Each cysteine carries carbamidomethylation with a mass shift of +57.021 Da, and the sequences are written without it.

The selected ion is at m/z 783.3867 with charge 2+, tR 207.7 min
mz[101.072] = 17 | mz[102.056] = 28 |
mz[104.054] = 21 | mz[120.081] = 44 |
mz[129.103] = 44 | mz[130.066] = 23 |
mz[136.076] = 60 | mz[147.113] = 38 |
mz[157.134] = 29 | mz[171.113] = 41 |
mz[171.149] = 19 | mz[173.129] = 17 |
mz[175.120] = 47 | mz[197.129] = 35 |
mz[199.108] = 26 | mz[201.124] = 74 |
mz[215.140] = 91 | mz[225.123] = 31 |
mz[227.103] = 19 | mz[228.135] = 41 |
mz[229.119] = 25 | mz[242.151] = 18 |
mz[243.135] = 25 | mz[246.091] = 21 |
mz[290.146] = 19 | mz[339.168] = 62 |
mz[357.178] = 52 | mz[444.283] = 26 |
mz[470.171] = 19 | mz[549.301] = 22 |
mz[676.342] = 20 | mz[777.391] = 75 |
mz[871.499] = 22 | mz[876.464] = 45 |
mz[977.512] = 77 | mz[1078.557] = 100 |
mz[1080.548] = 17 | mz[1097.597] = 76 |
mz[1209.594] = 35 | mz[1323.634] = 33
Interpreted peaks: y1 +R 175.120, y2 +D 290.146, y5 +CLL 676.342, y6 +T 777.391, y7 +V 876.464, y8 +T 977.512, y9 +T 1078.557, y10 +M 1209.594, y11 +N 1323.634, b2 +EI 243.135, b3 +N 357.178, b2-H2O 225.123, b3-H2O 339.168, a1 102.056, a2 215.140, internal TV-CO 173.129, internal TV 201.124, internal IN 228.135, internal LD 229.119, internal NM 246.091, immonium M 104.054
Leading candidate: EINMTTVTCLLDR
Posterior probability: 0.99
PTMs: only the fixed ones
Molecular formula: C64H112N18O23S2
Bonds covered: 9 of 12

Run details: Organism(s): Homo sapiens. Recorded for this sample: material: cell line; strain: IGROV1. The digest was prepared with trypsin. Ion dissociation was performed by HCD.